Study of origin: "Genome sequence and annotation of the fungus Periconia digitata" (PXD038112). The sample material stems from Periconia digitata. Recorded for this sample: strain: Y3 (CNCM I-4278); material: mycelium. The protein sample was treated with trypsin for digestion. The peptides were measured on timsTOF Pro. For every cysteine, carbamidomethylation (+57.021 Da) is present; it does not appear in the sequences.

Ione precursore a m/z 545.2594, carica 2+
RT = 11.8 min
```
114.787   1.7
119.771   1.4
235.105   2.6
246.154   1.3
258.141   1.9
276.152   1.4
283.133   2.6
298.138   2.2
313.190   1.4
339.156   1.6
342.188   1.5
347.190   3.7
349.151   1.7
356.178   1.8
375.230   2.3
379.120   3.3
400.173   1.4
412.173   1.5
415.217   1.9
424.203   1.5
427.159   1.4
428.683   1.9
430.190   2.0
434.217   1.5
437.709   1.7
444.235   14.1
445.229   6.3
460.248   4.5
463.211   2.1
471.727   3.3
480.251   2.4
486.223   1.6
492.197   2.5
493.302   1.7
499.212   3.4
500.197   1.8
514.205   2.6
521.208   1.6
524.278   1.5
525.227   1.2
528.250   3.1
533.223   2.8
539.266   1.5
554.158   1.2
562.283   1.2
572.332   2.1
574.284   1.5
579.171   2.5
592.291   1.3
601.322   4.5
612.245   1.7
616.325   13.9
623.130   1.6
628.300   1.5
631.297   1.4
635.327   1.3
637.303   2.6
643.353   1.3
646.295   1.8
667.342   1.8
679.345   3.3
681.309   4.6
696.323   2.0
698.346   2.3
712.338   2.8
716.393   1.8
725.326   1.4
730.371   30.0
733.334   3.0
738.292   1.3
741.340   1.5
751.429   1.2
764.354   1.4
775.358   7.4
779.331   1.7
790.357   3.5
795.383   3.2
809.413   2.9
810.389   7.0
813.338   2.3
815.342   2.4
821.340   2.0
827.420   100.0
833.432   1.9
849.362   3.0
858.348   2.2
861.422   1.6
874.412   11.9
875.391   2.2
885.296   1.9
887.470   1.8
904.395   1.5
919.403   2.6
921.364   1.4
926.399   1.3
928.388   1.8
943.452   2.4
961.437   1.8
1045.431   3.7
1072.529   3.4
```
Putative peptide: FDPNATPAEK
Match confidence: 99%
Alternatives: -
Elemental formula: C48H72N12O17
Error: -8.8 ppm
Explained intensity: 45%
Cleavages seen: 6 of 9
Protein match: Tricalbin (PDIGIT_LOCUS7504, A0A9W4XJP3)
Protein positions: 49-58
Species: Periconia digitata
Residues the ladder does not order: A5-P7, E9-K10
Ion assignments:
235.105  a2
258.141  y2-18
276.152  y2
298.138  internal PAE
347.190  y3
463.211  y9-17^2
471.727  y9^2
616.325  y6
725.326  b7-18
730.371  y7
809.413  y8-18
810.389  y8-17
827.420  y8